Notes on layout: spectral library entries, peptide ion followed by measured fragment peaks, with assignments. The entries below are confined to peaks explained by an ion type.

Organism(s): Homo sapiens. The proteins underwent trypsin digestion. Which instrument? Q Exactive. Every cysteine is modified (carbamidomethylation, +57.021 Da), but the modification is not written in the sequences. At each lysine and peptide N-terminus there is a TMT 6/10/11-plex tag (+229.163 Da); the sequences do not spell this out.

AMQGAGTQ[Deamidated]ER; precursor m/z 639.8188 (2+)
112.087,"90" immonium R-17
158.092,"191" y_1-17
175.119,"716" y_1
230.170,"999" intact tag
273.212,"257" a_1
287.134,"100" y_2-17
301.207,"429" b_1
304.161,"376" y_2
404.252,"100" a_2
432.247,"237" b_2
532.312,"97" a_3
560.305,"224" b_3
617.326,"362" b_4
660.368,"112" a_5
688.364,"210" b_5
719.330,"123" y_7
745.383,"234" b_6
818.438,"72" a_7
830.363,"63" y_8-17
846.434,"96" b_7
847.388,"66" y_8
975.470,"96" b_8
978.426,"168" y_9
Confidence: 99%

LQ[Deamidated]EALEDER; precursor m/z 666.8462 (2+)
112.087,"103" immonium R-17
158.092,"226" y_1-17
175.118,"718" y_1
230.169,"999" intact tag
304.160,"803" y_2
315.258,"144" a_1
343.253,"126" b_1
472.294,"174" b_2
573.343,"79" a_3
601.337,"243" b_3
672.374,"275" b_4
732.346,"105" y_6
785.456,"146" b_5
1029.523,"150" b_7
Confidence: 99%

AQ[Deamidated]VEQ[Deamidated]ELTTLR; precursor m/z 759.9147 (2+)
158.092,"177" y_1-17
175.118,"822" y_1
187.143,"196" internal LT-28
197.128,"130" internal LT-18
215.138,"165" internal LT
230.169,"999" intact tag
241.081,"113" internal EQ[Deamidated]-18
259.092,"208" internal EQ[Deamidated]
271.175,"136" y_2-17
273.211,"298" a_1
288.202,"158" y_2
301.206,"362" b_1
389.248,"104" y_3
402.253,"221" a_2
430.248,"654" b_2
501.320,"118" a_3
529.315,"337" b_3
603.379,"313" y_5
658.359,"481" b_4
732.420,"223" y_6
787.400,"682" b_5
861.461,"168" y_7
888.445,"180" a_6
916.441,"931" b_6
990.507,"157" y_8
1029.524,"141" b_7
1089.573,"183" y_9
1218.608,"119" y_10
Confidence: 99%

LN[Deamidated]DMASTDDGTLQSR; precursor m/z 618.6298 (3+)
112.086,"76" immonium R-17
158.092,"146" y_1-17
171.076,"97" internal ST-18
175.119,"462" y_1
189.086,"62" internal ST
230.170,"640" intact tag
262.150,"156" y_2
315.259,"96" a_1
343.253,"198" b_1
373.182,"75" y_3-17
390.208,"134" y_3
458.280,"340" b_2
503.292,"131" y_4
573.307,"999" b_3
661.362,"322" y_6
676.354,"96" a_4
704.345,"366" b_4
747.388,"108" a_5
775.386,"132" b_5
776.386,"193" y_7
844.404,"61" b_6-18
891.413,"126" y_8
Confidence: 99%